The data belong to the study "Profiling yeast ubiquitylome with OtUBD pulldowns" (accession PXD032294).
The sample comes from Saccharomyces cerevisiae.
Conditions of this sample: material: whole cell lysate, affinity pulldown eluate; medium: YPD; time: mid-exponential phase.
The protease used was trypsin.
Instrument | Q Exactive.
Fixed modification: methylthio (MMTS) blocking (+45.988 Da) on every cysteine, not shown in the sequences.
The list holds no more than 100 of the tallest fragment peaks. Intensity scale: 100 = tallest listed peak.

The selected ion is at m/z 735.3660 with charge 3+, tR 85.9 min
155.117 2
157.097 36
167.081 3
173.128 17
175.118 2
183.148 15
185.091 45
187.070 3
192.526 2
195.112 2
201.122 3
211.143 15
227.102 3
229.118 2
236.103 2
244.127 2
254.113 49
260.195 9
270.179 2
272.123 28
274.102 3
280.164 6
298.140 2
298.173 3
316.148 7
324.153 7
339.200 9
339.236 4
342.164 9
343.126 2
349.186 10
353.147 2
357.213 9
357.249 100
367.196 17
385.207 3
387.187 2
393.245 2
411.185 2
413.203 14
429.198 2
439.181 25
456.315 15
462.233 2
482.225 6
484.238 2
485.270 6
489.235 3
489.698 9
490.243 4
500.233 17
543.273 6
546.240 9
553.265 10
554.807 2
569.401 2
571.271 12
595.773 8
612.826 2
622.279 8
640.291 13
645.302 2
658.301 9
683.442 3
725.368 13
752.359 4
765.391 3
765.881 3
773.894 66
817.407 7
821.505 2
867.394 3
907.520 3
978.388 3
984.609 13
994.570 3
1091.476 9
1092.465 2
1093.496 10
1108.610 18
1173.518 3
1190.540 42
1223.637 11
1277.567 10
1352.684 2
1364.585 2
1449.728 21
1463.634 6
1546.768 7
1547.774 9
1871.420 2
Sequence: SPSIDASPPEN[Deamidated]NSSHNIVPIK, probability 99%
PTMs: deamidation on N11; Molecular formula: C94H150N26O35; Monoisotopic mass: 2203.0757 Da; Share of listed intensity explained: 76%; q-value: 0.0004; Precursor neutral mass: 2203.076 Da; Stretches of unproven order: S1-P2, S13-H15, I20-K21
What each peak is: a2 (157.097), b2-H2O (167.081), int(SI-CO) (173.128), int(PI-CO) (183.148), b2 (185.091), int(DA) (187.070), int(PP) (195.112), int(SI) (201.122), int(PI) (211.143), int(PE) (227.102), int(ID) (229.118), a3 (244.127), b3-H2O (254.113), y2 (260.195), b3 (272.123), int(DAS) (274.102), int(PSI-H2O) (280.164), int(SID-H2O) (298.140), int(PSI) (298.173), int(SID) (316.148), int(PPE) (324.153), y3-H2O (339.236), a4 (357.213), y3 (357.249), b4-H2O (367.196), b4 (385.207), int(SIDA) (387.187), int(SPPE) (411.185), int(PSID) (413.203), int(PPEN[Deamidated]) (439.181), y4 (456.315), b5-H2O (482.225), int(PSIDA) (484.238), b5 (500.233), a6 (543.273), b6-H2O (553.265), y10^2+ (554.807), y5 (569.401), b6 (571.271), b7-H2O (640.291), b7 (658.301), y6 (683.442), y13^2+ (725.368), y14^2+ (773.894), y15^2+ (817.407), y9 (994.570), y10 (1108.610), y11 (1223.637), y12 (1352.684), y13 (1449.728), y14 (1546.768), y14 isotope (1547.774)